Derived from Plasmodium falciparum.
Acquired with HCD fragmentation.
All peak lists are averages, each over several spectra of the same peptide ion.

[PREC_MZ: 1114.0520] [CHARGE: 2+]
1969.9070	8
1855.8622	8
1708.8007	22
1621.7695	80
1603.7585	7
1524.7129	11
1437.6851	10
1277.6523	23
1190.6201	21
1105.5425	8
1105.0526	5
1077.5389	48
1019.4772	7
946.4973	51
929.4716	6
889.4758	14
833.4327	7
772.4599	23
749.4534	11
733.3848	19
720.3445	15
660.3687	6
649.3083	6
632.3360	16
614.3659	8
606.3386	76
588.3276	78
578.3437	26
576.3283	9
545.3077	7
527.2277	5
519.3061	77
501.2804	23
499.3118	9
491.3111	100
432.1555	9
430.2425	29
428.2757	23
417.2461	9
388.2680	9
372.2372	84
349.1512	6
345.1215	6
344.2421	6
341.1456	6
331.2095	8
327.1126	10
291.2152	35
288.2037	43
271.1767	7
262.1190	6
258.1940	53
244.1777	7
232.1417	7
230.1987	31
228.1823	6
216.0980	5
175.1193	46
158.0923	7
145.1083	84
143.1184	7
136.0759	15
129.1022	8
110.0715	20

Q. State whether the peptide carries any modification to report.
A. Yes, this peptide has an iTRAQ 4-plex tag on the N-terminus and carbamidomethylation on C7.

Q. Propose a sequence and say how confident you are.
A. [+144.1021]-INFSPSC[+57.0215]SIMGGVTSQEIR [0.99]

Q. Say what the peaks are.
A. y1 (175.12) | y2 (288.20) | y3 (417.25) | y4 (545.31) | y5 (632.34) | y6 (733.38) | y8 (889.48) | y9 (946.50) | y10 (1077.54) | y11 (1190.62) | y12 (1277.65) | y13 (1437.69) | y14 (1524.71) | y15 (1621.77) | y16 (1708.80) | y17 (1855.86) | y18 (1969.91) | b1 (258.19) | b2 (372.24) | b3 (519.31) | b4 (606.34) | y1-NH3 (158.09) | y2-NH3 (271.18) | y9-NH3 (929.47) | y15-H2O (1603.76) | b4-H2O (588.33) | b8-H2O (1019.48) | a1 (230.20) | a2 (344.24) | a3 (491.31) | a4 (578.34) | p-H2O++ (1105.05) | p-NH3++ (1105.54) | int SQ (216.10) | int NF (262.12) | int PSC[+57.0215]-H2O (327.11) | int PSC[+57.0215] (345.12) | int NFS (349.15) | int SPSC[+57.0215] (432.16) | tag ion (145.11)